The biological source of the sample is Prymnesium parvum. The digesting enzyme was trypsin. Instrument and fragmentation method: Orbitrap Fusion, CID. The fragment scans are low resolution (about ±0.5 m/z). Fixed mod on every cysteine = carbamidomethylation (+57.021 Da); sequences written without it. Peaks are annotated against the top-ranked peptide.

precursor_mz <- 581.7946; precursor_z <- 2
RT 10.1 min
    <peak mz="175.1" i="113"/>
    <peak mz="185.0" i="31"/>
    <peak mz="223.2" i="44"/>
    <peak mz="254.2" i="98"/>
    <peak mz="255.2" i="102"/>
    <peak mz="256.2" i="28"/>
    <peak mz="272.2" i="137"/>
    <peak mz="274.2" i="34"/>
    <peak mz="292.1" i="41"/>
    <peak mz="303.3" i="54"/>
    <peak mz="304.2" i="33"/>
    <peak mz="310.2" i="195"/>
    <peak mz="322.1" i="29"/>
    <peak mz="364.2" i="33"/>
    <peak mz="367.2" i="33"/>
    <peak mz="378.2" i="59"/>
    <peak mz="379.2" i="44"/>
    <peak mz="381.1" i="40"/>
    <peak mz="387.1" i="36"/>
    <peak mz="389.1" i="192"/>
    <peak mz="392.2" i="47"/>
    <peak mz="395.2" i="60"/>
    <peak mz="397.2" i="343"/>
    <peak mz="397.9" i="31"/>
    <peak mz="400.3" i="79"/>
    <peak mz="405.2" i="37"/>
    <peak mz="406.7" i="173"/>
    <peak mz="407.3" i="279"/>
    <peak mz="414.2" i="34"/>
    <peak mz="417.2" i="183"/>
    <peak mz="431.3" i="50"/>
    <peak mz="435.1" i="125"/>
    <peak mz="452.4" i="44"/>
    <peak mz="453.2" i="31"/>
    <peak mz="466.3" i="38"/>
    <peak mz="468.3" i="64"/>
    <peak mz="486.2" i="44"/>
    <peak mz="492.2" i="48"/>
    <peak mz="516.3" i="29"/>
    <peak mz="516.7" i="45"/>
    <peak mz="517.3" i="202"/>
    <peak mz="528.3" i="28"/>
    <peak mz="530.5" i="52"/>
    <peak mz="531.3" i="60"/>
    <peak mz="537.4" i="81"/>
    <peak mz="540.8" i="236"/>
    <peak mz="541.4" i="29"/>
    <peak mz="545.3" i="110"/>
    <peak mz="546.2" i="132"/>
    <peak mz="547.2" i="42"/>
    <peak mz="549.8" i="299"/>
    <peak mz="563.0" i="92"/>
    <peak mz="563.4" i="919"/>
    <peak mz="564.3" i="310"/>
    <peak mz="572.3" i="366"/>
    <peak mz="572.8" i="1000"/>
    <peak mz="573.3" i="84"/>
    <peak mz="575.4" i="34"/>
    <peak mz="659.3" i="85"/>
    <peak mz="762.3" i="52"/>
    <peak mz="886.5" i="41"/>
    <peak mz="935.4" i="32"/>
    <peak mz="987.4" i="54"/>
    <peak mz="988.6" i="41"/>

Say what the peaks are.
y1 = 175.1, y2 = 303.3, y3 = 431.3, y4 = 530.5, y5 = 659.3, y7 = 886.5, y8++ = 517.3, b3 = 405.2, y3-NH3 = 414.2, b3-H2O = 387.1, b4-H2O = 486.2, p-H2O++ = 572.8

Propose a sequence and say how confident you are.
EM[+15.9949]QVEVQKR
ID confidence: confident